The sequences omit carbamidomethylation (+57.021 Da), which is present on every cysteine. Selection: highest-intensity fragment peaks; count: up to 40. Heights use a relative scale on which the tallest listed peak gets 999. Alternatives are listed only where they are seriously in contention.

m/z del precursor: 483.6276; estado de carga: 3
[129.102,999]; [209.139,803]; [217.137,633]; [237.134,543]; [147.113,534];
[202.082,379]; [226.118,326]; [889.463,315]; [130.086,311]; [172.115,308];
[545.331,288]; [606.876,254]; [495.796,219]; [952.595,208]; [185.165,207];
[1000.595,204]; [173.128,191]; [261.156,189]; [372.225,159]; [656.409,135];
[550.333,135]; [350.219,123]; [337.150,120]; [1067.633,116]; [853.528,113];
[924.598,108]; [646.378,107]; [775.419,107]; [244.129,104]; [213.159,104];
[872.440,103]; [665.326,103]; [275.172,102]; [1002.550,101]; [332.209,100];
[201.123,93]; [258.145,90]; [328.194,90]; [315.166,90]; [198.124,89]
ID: HVIVTLGRNVVNK (prob. 99%)
Modifications: none
Precursor error: -0.9 ppm
Intensity explained: 58%
Backbone bonds with an ion: 9 of 12
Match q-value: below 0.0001
Taxon: Trichoplusia ni
Neutral mass: 1447.861 Da
Residues the ladder does not order: L6-N9
Labelled peaks:
129.102  y1-H2O+
130.086  y1-NH3+
147.113  y1+
173.128  internal VT-CO
185.165  internal VI-CO
201.123  internal VT
209.139  a2+
213.159  internal VI
237.134  b2+
244.129  y2-NH3+
261.156  y2+
350.219  b3+
495.796  b9++
545.331  b10++
550.333  b5+
606.876  y11++
656.409  y12++
1000.595  y9+

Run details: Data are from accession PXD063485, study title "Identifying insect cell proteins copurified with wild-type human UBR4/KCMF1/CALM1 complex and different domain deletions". The material is from Trichoplusia ni. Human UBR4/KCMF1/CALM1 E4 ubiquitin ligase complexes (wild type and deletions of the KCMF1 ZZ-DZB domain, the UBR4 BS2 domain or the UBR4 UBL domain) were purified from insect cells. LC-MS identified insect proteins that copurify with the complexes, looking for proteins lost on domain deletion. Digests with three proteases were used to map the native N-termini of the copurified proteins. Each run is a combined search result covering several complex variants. Protease: trypsin. Run on Orbitrap Exploris 480, fragmented with HCD.